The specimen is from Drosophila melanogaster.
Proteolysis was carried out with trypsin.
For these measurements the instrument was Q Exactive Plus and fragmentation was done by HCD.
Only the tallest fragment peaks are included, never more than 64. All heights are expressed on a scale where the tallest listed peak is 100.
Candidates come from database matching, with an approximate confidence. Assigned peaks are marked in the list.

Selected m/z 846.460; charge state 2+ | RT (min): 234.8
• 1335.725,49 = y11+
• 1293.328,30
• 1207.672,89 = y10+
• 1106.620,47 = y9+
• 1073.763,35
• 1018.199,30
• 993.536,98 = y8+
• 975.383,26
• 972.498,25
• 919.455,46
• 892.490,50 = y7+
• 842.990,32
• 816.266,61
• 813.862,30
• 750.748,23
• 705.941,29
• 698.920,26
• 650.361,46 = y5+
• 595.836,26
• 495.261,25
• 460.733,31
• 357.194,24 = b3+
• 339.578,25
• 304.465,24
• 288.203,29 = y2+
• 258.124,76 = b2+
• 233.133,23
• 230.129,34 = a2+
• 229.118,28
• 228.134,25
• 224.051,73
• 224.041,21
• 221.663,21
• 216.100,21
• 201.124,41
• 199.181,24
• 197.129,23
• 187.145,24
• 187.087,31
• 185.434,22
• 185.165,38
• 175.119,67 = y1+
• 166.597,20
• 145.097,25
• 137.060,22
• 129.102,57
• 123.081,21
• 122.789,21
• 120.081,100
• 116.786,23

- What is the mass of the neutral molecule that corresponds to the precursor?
  Subtract 1.00728 from the m/z and multiply the result by 2: 1690.905 Da.

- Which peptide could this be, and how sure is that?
  * AWVQTLTELQAYIR: 99%